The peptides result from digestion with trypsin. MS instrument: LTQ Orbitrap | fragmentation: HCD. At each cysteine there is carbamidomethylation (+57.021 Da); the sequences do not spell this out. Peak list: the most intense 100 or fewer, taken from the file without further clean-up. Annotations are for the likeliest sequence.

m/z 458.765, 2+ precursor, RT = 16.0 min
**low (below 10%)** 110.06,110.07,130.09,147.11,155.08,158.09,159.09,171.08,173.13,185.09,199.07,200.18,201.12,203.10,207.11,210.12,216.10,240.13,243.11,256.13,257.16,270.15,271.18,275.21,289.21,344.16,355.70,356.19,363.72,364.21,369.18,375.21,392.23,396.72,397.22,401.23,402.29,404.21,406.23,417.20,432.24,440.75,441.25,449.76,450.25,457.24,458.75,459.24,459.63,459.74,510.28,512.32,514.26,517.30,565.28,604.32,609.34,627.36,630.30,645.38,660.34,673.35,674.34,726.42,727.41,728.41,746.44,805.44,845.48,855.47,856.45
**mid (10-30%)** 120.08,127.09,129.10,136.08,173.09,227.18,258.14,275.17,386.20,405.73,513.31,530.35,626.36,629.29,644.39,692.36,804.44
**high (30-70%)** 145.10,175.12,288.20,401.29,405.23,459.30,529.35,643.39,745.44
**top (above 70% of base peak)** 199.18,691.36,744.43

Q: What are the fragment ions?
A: 175.12: y1 +R | 288.20: y2 +I | 401.29: y3 +L | 529.35: y4 +Q | 643.39: y5 +N | 744.43: y6 +T | 845.48: y7 +T | 173.09: b2 +AT | 158.09: y1-NH3 | 271.18: y2-NH3 | 512.32: y4-NH3 | 626.36: y5-NH3 | 726.42: y6-H2O | 727.41: y6-NH3 | 363.72: y6-H2O++ | 155.08: b2-H2O | 256.13: b3-H2O | 145.10: a2 | 449.76: precursor-H2O++ | 450.25: precursor-NH3++ | 185.09: int TT-H2O | 199.18: int LI-CO | 203.10: int TT | 216.10: int TN | 227.18: int LI | 243.11: int NQ | 344.16: int TNQ | 356.19: int NQL | 457.24: int TNQL | 200.18: int LI-CO isotope | 289.21: y2 isotope | 364.21: y6-H2O++ isotope | 402.29: y3 isotope | 530.35: y4 isotope | 627.36: y5-NH3 isotope | 644.39: y5 isotope | 728.41: y6-NH3 isotope | 745.44: y6 isotope | 746.44: y6 2nd isotope

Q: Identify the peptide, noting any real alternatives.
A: ATTNQLIR
Confidence in the match: very high, 99%

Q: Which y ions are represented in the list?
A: y1, y2, y3, y4, y5, y6 and y7.

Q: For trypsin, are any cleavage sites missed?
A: No missed cleavages.